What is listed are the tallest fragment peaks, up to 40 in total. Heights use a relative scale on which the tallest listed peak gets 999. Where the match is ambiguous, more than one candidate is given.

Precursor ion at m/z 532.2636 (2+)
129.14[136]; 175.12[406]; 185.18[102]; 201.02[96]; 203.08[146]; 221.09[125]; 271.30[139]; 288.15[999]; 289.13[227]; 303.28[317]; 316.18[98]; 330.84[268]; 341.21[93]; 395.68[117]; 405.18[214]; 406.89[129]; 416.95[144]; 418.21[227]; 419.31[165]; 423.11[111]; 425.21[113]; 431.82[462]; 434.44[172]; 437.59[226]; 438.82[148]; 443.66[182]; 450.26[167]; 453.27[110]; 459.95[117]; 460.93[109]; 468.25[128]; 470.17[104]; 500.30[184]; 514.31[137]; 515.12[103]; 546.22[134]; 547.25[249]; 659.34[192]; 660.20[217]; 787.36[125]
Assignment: M[Oxidation]EQIKENR
ID confidence: confident, 99%
Precursor mass error: -0.1 ppm
Backbone bonds with an ion: 6 of 7
Protein's organism: Mus musculus
Observed mass: 1062.513 Da
Assigned peaks: y(1) = 175.12 | y(2) = 289.13 | b(3) = 405.18 | y(3) = 418.21 | b(4)-H2O = 500.30 | y(4) = 546.22 | y(5) = 659.34 | y(6) = 787.36

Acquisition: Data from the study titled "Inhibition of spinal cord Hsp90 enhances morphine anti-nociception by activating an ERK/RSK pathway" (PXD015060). The sample derives from Mus musculus. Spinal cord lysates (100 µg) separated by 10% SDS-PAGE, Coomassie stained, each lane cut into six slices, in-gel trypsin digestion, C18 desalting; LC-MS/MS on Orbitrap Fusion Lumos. Sample details: material: spinal cord lysate; extract: SDS-PAGE gel slice, in-gel trypsin digest. Instrument | Orbitrap Fusion Lumos. MS2 resolution: low (0.5 m/z tolerance).